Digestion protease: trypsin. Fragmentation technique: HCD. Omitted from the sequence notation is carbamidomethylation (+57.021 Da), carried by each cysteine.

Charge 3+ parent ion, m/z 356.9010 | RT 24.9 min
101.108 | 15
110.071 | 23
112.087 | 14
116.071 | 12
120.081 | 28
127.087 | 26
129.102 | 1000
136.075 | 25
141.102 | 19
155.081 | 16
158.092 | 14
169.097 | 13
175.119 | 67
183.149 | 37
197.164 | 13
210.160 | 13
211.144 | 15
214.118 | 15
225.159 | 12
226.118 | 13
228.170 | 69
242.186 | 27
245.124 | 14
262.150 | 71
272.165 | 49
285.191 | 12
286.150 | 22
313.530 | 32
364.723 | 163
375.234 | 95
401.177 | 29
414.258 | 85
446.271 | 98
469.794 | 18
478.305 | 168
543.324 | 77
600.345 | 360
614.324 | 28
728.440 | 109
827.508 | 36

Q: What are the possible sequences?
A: LKVKGPALSR (confident, 99%)

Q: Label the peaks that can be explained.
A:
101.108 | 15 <Imm-K>
110.071 | 23 <unknown>
112.087 | 14 <Imm-R-NH3>
116.071 | 12 <unknown>
120.081 | 28 <unknown>
127.087 | 26 <internal GP-CO>
129.102 | 1000 <unknown>
136.075 | 25 <unknown>
141.102 | 19 <internal PA-CO>
155.081 | 16 <internal GP>
158.092 | 14 <y1-NH3+>
169.097 | 13 <internal PA>
175.119 | 67 <y1+>
183.149 | 37 <unknown>
197.164 | 13 <unknown>
210.160 | 13 <unknown>
211.144 | 15 <unknown>
214.118 | 15 <unknown>
225.159 | 12 <b2-NH3+>
226.118 | 13 <internal GPA>
228.170 | 69 <internal KV>
242.186 | 27 <b2+>
245.124 | 14 <y2-NH3+>
262.150 | 71 <y2+>
272.165 | 49 <y5++>
285.191 | 12 <internal VKG>
286.150 | 22 <unknown>
313.530 | 32 <unknown>
364.723 | 163 <y7++>
375.234 | 95 <y3+>
401.177 | 29 <unknown>
414.258 | 85 <y8++>
446.271 | 98 <y4+>
469.794 | 18 <y9-NH3++>
478.305 | 168 <y9++>
543.324 | 77 <y5+>
600.345 | 360 <y6+>
614.324 | 28 <unknown>
728.440 | 109 <y7+>
827.508 | 36 <y8+>

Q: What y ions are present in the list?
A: y1, y2, y3, y4, y5, y6, y7, y8 and y9.

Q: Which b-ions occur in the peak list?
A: b2.